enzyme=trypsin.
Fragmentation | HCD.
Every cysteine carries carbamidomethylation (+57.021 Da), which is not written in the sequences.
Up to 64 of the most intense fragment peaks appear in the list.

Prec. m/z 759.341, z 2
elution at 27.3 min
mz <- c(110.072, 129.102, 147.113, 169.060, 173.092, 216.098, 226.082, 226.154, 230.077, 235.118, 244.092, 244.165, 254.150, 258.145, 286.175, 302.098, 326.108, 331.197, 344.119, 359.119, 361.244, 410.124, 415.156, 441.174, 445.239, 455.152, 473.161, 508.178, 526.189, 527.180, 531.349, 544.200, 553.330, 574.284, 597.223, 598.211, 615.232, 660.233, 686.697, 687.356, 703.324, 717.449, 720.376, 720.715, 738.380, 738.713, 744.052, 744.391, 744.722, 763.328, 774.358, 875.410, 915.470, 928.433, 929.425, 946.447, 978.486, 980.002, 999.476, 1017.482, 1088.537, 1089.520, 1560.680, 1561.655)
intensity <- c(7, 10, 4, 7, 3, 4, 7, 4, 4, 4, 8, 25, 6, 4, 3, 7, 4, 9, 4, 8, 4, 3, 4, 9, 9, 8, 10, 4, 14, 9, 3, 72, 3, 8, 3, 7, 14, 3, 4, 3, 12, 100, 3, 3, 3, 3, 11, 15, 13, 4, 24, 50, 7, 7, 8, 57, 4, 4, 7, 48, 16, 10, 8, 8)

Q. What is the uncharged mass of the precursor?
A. 1516.667 Da, found by subtracting 1.00728 from the m/z and multiplying the difference by 2.

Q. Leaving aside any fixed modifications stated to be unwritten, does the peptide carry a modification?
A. No.

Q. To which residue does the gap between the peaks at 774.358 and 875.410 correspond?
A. Subtraction gives 101.052, which matches the residue mass of threonine (T) (101.048).

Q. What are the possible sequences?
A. SGNGNAAATAEENSPK, 0.99

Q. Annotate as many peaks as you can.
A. 147.11 (y1); 244.17 (y2); 331.20 (y3); 445.24 (y4); 574.28 (y5); 703.32 (y6); 774.36 (y7); 875.41 (y8); 946.45 (y9); 1017.48 (y10); 129.10 (y1-H2O); 226.15 (y2-H2O); 928.43 (y9-H2O); 929.43 (y9-NH3); 999.48 (y10-H2O)

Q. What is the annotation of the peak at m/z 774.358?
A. m/z 774.358: y7, the last 7 residues (AEENSPK), charge 1+.

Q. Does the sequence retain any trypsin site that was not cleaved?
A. The peptide contains none.